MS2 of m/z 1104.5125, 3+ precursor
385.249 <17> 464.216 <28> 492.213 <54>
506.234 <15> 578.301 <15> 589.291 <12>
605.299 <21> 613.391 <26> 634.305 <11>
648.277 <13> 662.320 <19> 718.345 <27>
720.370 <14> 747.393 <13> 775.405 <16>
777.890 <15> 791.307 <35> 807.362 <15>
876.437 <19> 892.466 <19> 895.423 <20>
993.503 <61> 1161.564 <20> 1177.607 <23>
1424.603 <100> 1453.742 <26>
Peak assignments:
y7	634.305
y14	1424.603
b5	578.301
b8	892.466
b9	993.503
b11	1177.607
b13	1453.742
Sequence: YLGPFSVQTPSYLTGEFPGDYGWDTAGLSAD
Certainty: about even

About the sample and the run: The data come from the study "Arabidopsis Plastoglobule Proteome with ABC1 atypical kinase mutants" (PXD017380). The sample originates from Arabidopsis thaliana. Peptides were generated by digestion with trypsin. Instrument = Q Exactive.